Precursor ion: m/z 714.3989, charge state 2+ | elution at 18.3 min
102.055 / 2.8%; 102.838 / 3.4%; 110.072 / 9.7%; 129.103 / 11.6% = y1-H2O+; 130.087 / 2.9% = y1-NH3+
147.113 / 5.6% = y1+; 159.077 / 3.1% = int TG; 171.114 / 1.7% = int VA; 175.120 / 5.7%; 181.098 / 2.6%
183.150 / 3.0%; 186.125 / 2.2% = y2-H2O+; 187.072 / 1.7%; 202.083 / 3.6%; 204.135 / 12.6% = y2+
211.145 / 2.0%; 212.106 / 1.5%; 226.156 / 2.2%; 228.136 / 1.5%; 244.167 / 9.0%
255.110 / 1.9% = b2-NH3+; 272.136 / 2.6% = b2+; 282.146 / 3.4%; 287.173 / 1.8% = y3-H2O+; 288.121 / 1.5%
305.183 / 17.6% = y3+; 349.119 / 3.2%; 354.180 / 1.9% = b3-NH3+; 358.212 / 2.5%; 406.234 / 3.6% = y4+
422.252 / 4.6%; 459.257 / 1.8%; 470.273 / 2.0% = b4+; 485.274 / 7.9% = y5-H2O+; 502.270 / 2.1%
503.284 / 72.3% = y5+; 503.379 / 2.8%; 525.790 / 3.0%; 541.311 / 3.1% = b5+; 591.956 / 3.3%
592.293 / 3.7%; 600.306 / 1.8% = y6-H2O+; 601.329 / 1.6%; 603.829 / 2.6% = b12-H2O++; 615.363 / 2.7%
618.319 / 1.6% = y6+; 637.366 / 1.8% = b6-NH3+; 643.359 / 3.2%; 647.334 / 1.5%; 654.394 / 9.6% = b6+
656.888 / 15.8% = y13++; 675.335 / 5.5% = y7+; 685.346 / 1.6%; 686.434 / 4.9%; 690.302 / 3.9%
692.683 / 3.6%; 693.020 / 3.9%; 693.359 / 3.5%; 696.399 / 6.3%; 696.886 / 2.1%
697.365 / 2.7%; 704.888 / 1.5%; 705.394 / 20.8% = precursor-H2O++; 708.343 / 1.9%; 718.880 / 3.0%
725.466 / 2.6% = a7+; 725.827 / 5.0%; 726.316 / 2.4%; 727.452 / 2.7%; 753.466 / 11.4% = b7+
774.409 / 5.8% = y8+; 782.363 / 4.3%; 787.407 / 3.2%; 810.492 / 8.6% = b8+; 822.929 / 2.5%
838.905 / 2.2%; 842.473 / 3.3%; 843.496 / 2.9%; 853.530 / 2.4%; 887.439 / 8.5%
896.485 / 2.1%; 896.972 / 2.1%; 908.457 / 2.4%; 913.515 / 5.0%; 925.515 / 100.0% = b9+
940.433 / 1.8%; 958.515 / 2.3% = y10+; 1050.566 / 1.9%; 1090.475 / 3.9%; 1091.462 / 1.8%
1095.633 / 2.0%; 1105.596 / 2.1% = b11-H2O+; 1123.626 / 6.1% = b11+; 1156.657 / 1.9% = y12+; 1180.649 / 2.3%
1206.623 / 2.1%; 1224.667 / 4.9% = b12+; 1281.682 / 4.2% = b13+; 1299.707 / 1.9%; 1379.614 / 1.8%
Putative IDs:
* DRVVAIVGDPTTGK (prob. 0.99)
Mods: none; Calculated monoisotopic mass: 1426.7780 Da; Explained intensity: 65%; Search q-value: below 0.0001; Residues whose order the peaks leave open: none

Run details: This sample is of Desulfofundulus sp. TPOSR origin. Protease used: trypsin. Tandem mass spectra were obtained on Orbitrap Exploris 480 by means of HCD fragmentation.